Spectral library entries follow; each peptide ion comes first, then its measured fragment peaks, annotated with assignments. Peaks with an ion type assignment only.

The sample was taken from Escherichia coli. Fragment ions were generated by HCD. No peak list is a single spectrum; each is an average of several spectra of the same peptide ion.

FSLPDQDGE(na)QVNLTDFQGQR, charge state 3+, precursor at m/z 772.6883
(1334.555,105) <b12-18>
(1139.470,82) <b10>
(1085.000,71) <y19^2>
(1078.533,232) <y9>
(1041.484,68) <y18^2>
(1011.407,84) <b9>
(984.937,768) <y17^2>
(976.426,113) <y17-17^2>
(964.488,173) <y8>
(936.408,196) <y16^2>
(927.898,78) <y16-17^2>
(878.895,317) <y15^2>
(870.382,134) <y15-17^2>
(851.401,473) <y7>
(814.866,106) <y14^2>
(757.354,333) <y13^2>
(750.353,289) <y6>
(635.326,669) <y5>
(488.259,111) <y4>
(456.176,75) <int(PDQD)>
(360.199,166) <y3>
(341.146,87) <int(PDQ)>
(330.182,188) <b3-18>
(235.107,456) <b2>
(217.098,315) <b2-18>
(213.087,172) <int(PD)>
(207.113,415) <a2>
(201.124,88) <int(SL)>
(185.092,120) <int(PD-28)>
(175.119,396) <y1>
(173.129,155) <int(SL-28)>
(158.093,87) <y1-17>
(120.081,999) <imm. F>
(101.071,152) <imm. Q>
Certainty: 99%